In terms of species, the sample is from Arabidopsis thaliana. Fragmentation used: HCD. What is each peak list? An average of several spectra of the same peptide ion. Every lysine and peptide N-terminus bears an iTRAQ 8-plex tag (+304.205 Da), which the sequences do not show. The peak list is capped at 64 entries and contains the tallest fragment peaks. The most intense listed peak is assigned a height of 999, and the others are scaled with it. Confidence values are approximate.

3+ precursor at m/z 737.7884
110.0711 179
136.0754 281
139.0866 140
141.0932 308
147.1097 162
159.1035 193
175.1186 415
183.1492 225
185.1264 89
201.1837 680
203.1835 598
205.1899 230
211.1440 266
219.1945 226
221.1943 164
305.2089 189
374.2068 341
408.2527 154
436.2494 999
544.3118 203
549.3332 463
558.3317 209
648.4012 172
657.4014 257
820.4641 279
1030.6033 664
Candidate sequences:
1. MIVTKPLYVALAQR (firm, 99%)
Modified residues: only the fixed ones
Matched intensity: 64%
Backbone bonds with an ion: 9 of 13
From protein: Polyadenylate-binding protein 8 (PAB8, Q9FXA2)
Residues whose order the peaks leave open: T4-K5, P6-L7, A10-L11, A12-Q13
Peaks accounted for: imm(Y) at 136.0754 | y1 at 175.1186 | int. PL-CO at 183.1492 | int. AL at 185.1264 | int. PL at 211.1440 | cleaved tag at 305.2089 | y3 at 374.2068 | a1 at 408.2527 | b1 at 436.2494 | int. PLYVA at 544.3118 | b2 at 549.3332 | y5 at 558.3317 | b3 at 648.4012 | y6 at 657.4014 | y7 at 820.4641 | y9 at 1030.6033